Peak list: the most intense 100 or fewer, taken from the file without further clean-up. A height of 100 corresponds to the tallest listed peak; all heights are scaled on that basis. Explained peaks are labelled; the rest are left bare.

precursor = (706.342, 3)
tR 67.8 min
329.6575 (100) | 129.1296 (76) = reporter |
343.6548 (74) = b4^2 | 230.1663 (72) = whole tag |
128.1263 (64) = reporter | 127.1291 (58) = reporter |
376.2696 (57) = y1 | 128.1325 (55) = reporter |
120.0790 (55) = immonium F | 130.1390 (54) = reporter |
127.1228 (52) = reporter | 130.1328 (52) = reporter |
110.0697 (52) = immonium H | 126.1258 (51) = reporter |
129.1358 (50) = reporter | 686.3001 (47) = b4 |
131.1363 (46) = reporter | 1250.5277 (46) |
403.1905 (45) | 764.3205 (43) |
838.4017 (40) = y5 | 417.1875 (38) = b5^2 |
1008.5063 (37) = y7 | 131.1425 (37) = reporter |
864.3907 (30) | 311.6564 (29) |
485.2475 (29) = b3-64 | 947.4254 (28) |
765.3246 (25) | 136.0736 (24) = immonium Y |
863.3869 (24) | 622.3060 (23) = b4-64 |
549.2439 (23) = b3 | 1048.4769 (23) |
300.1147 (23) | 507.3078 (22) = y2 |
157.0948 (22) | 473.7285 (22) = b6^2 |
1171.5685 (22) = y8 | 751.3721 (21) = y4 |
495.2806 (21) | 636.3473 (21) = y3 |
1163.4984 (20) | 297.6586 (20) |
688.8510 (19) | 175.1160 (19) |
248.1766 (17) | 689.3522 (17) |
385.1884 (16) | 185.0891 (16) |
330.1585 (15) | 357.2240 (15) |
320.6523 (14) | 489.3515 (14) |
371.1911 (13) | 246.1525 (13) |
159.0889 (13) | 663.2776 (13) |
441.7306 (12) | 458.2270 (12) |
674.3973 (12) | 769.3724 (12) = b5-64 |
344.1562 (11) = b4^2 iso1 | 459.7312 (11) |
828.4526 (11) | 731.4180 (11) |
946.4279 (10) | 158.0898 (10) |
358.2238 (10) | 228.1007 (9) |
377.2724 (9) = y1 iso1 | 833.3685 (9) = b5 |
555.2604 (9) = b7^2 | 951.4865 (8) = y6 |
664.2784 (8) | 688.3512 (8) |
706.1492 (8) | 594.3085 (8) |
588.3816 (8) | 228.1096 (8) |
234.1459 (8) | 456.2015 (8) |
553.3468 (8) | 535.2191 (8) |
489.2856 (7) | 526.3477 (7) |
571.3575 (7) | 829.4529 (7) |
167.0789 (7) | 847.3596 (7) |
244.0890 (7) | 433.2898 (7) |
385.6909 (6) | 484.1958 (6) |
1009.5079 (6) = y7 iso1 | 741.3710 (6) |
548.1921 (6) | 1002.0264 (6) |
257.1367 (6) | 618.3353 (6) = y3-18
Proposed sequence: [+229.1629]-GM[+15.9949]DHFLYGLSDEMK[+229.1629]
Confidence in the match: 0.99
Not ruled out: -
Modified residues: a TMT 6/10/11-plex tag on the N-terminus, oxidation on M2 and a TMT 6/10/11-plex tag on K14; Molecular formula: C88[13C]8H147N19[15N]2O28S2; Share of listed intensity explained: 57%; From protein: Presequence protease, mitochondrial (Pitrm1, Q8K411); Order taken from the database: G1-D3

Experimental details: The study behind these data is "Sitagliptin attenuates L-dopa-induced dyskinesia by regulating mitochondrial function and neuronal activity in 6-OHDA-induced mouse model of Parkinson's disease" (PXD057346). Source species: Mus musculus. The sample: run type: fraction series; material: striatum; mixed conditions: vehicle + L-dopa and sitagliptin + L-dopa; fraction: fraction 03. The sample was digested using trypsin. MS/MS on Orbitrap Exploris 240, fragmentation by HCD.